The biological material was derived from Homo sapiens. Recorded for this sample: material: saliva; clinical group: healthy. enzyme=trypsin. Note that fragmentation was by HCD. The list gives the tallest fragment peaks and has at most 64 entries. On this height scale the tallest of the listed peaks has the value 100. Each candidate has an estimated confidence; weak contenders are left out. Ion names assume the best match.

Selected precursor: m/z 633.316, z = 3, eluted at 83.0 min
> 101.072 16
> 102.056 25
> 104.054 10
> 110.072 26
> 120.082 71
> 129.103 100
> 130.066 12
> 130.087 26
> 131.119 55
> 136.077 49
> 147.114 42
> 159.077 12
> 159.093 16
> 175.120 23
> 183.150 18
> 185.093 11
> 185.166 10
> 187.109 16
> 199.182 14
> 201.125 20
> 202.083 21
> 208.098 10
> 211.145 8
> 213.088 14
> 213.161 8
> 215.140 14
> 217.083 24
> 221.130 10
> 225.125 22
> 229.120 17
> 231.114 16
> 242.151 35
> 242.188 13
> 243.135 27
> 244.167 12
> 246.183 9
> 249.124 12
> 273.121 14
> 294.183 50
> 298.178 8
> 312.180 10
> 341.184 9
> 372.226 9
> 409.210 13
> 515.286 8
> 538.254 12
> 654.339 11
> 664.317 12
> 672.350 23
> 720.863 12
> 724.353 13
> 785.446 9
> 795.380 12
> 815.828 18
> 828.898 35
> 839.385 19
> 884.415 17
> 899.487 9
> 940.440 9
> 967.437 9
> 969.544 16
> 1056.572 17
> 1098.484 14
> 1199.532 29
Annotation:
y1 147.114
y2 294.183
y3 409.210
y4 538.254
y6 724.353
y7 839.385
y8 967.437
y9 1098.484
y10 1199.532
y11^2 664.317
y12^2 720.863
y14^2 828.898
b2 242.151
y1-18 129.103
y1-17 130.087
y15-17^2 884.415
b2-17 225.125
imm Q 101.072
imm E 102.056
imm M 104.054
imm F 120.082
Plausible peptides:
  LQSELKTMQDSVEDFK | almost certain, 99%
Modified residues: none
Formula: C81H132N20O30S
Bonds covered: 12 of 15
Measured neutral mass: 1896.926 Da